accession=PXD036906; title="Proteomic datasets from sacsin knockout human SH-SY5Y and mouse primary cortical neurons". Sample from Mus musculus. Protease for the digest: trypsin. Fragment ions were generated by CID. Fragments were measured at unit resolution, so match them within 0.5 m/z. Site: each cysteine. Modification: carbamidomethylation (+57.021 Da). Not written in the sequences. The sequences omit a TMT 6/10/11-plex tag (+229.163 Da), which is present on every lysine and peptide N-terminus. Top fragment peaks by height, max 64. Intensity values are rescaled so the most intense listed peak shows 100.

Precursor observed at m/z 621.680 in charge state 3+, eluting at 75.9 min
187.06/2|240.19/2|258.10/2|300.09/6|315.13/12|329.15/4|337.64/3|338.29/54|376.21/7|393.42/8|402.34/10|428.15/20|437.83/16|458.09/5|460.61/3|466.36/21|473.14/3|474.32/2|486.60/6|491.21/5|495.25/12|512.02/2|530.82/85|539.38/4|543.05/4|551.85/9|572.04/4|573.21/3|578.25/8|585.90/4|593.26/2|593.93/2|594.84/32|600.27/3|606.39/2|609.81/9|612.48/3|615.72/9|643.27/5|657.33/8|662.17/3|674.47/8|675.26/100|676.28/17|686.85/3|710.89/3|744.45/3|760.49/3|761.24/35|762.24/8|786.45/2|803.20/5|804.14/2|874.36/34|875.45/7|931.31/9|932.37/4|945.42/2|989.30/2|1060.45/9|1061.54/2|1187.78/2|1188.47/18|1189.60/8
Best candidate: GFDLVLGEQPSDK (confidence 0.99)
Modifications: only the fixed ones; Calculated monoisotopic mass: 1862.0191 Da; Matched intensity: 79%; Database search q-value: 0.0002; From protein: Astrotactin-1 (Astn1, Q61137); Protein positions: 526-538
Annotated peaks:
187.06/2 <n/a>|240.19/2 <n/a>|258.10/2 <n/a>|300.09/6 <n/a>|315.13/12 <n/a>|329.15/4 <n/a>|337.64/3 <n/a>|338.29/54 <y4++>|376.21/7 <y1>|393.42/8 <n/a>|402.34/10 <y5++>|428.15/20 <n/a>|437.83/16 <b6++>|458.09/5 <n/a>|460.61/3 <n/a>|466.36/21 <b7++>|473.14/3 <y2-H2O>|474.32/2 <n/a>|486.60/6 <n/a>|491.21/5 <y2>|495.25/12 <y7++>|512.02/2 <n/a>|530.82/85 <b8++>|539.38/4 <n/a>|543.05/4 <n/a>|551.85/9 <y8++>|572.04/4 <n/a>|573.21/3 <n/a>|578.25/8 <y3>|585.90/4 <n/a>|593.26/2 <n/a>|593.93/2 <n/a>|594.84/32 <b9++>|600.27/3 <n/a>|606.39/2 <n/a>|609.81/9 <n/a>|612.48/3 <n/a>|615.72/9 <p-H2O+++>|643.27/5 <b10++>|657.33/8 <y4-H2O>|662.17/3 <b4>|674.47/8 <n/a>|675.26/100 <y4>|676.28/17 <y4 isotope>|686.85/3 <b11++>|710.89/3 <n/a>|744.45/3 <n/a>|760.49/3 <n/a>|761.24/35 <b5>|762.24/8 <b5 isotope>|786.45/2 <n/a>|803.20/5 <y5>|804.14/2 <y5 isotope>|874.36/34 <b6>|875.45/7 <b6 isotope>|931.31/9 <b7>|932.37/4 <n/a>|945.42/2 <n/a>|989.30/2 <y7>|1060.45/9 <b8>|1061.54/2 <b8 isotope>|1187.78/2 <n/a>|1188.47/18 <b9>|1189.60/8 <b9 isotope>